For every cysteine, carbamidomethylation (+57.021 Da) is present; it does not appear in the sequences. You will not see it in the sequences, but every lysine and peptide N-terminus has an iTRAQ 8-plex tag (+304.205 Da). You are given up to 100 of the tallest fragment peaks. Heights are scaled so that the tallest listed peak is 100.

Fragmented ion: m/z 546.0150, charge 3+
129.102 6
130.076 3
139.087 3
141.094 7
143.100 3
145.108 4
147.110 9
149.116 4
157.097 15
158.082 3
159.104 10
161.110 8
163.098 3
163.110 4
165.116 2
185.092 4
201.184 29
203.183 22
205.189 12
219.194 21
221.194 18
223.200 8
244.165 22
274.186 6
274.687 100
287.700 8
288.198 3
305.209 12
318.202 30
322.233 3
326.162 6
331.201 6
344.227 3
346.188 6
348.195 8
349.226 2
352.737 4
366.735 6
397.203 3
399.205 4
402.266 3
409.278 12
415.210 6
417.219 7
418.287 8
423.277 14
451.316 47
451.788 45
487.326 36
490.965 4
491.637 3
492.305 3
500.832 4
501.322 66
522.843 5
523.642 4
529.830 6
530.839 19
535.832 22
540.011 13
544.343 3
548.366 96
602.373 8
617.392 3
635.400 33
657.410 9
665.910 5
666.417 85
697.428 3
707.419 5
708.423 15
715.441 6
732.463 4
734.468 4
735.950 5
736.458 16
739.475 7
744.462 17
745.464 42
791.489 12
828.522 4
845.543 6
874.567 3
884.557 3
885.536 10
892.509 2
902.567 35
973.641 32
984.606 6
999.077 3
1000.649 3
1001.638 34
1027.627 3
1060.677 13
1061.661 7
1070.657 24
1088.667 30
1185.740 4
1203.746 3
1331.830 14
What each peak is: y1 +K (451.316); y2 +P (548.366); y2(2+) (274.687); y3 +S (635.400); y3(2+) (318.202); y4 +V (734.468); y5 +G (791.489); b2(2+) +IR (287.700); b4 +GT (732.463); b4(2+) (366.735); b5 +I (845.543); b5(2+) (423.277); b6 +G (902.567); b6(2+) (451.788); b7 +V (1001.638); b7(2+) (501.322); b8 +S (1088.667); y3-H2O (617.392); b4-NH3 (715.441); b5-NH3 (828.522); b6-H2O (884.557); b6-NH3 (885.536); b7-NH3 (984.606); b8-H2O (1070.657); b8-H2O(2+) (535.832); a6 (874.567); a7 (973.641); a8 (1060.677); precursor-H2O(3+) (540.011); int GV-CO (129.102); int GV (157.097); int SP (185.092); tag ion (305.209)
Possible identities:
* IRGTIGVSPK	almost certain, 99%
Elemental formula: C59[13C]14H130N20[15N]2O19 | Error: -3.7 ppm | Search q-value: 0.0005 | From protein: 60S ribosomal protein L7 (PTTT1_LOCUS23247, A0A8J9T5X0) | Location: 84-93 | Stretches of unproven order: I1-R2, G3-T4

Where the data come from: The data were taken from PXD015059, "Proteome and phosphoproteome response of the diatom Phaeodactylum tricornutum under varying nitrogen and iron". The sample was taken from Phaeodactylum tricornutum. Sample details: material: cells. Cleaved with trypsin. Instrument of acquisition: LTQ Orbitrap Velos.